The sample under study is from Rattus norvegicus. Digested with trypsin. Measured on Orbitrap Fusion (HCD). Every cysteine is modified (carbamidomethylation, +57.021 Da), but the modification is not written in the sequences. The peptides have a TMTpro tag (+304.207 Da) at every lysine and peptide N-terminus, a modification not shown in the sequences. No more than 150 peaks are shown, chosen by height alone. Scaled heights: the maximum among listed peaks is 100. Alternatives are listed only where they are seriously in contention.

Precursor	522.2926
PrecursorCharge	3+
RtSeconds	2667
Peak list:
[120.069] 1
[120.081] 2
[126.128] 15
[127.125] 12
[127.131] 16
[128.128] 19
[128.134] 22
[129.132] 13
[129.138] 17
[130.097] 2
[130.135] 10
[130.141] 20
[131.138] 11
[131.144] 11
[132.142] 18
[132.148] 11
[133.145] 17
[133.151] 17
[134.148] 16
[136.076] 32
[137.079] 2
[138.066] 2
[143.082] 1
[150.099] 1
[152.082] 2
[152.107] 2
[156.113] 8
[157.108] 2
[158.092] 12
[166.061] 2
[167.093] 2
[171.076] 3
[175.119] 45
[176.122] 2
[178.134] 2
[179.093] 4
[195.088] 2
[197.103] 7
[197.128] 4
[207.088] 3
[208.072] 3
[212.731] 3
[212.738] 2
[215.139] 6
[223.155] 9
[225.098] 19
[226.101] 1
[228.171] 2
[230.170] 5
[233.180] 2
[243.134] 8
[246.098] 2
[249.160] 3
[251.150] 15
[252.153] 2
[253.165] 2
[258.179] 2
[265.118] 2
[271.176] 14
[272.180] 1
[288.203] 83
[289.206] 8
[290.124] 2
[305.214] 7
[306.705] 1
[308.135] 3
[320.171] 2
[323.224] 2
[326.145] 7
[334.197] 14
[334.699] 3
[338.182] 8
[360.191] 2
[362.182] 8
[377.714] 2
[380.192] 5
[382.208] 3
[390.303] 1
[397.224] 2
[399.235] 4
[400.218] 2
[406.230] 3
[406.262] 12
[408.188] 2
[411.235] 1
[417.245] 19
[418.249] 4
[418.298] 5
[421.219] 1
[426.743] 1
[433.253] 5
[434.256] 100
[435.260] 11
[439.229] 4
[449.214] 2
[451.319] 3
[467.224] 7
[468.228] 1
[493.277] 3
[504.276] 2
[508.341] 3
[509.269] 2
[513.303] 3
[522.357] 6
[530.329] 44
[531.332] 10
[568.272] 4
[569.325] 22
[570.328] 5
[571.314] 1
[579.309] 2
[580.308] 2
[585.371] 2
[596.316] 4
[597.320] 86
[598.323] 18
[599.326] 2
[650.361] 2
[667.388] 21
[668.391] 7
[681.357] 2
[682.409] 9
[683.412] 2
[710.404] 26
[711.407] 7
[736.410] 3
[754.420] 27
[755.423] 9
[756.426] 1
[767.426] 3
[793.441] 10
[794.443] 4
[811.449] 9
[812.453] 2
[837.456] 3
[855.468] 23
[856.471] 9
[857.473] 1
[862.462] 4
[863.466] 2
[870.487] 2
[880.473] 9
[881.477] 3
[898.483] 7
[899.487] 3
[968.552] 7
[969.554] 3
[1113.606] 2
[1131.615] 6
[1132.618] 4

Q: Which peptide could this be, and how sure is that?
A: EYLTSHLEIR
Posterior probability: 0.99

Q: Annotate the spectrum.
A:
b1	434.256
b2	597.320
y2	288.203
y1	175.119
y4	530.329
imm. Y	136.076
y6	754.420
b3	710.404
y7	855.468
a2	569.325
reporter ion	128.134
y5	667.388
reporter ion	130.141
SH internal	225.098
reporter ion	128.128
y3	417.245
reporter ion	132.142
b2 13C	598.323
reporter ion	129.138
reporter ion	133.151
reporter ion	133.145
reporter ion	134.148
reporter ion	127.131
HL internal	251.150
reporter ion	126.128
y2-NH3	271.176
y5 2+	334.197
reporter ion	129.132
a1	406.262
reporter ion	127.125
y1-NH3	158.092
reporter ion	131.144
b1 13C	435.260
reporter ion	131.138
reporter ion	132.148
y4 13C	531.332
reporter ion	130.135
b4-H2O	793.441
HL-CO internal	223.155
a3	682.409
y6 13C	755.423
b5-H2O	880.473
y7 13C	856.471
b4	811.449
LE internal	243.134
HLE-H2O internal	362.182
y2 13C	289.206
SHL internal	338.182
SHLE internal	467.224
cleaved tag	305.214
TSH internal	326.145
b5	898.483
b3 13C	711.407
y8	968.552
SH-CO internal	197.103
y5 13C	668.391
y9	1131.615
LT internal	215.139
HLE internal	380.192
a2 13C	570.328
LTSH internal	439.229
y3-H2O	399.235
LT-H2O internal	197.128
y9 13C	1132.618
y3 13C	418.249
b4-H2O 13C	794.443
y6-H2O	736.410
b5-H2O 13C	881.477
y4-NH3	513.303
y5 2+ 13C	334.699
SH-H2O internal	207.088
TSH-H2O internal	308.135
y7-H2O	837.456
HLEI internal	493.277
b5 13C	899.487
y8 13C	969.554
b4 13C	812.453
y6 2+	377.714
y5-NH3	650.361
y3-NH3	400.218
b6-H2O 2+	509.269
SHL-H2O internal	320.171
a5	870.487
b2-H2O	579.309
y1-H2O	157.108
a3 13C	683.412
b2 13C2	599.326
y1 13C	176.122
HL internal 13C	252.153
imm. Y 13C	137.079
y9-H2O	1113.606
SH internal 13C	226.101
y7 13C2	857.473
y2-NH3 13C	272.180
y6 13C2	756.426
SHLE internal 13C	468.228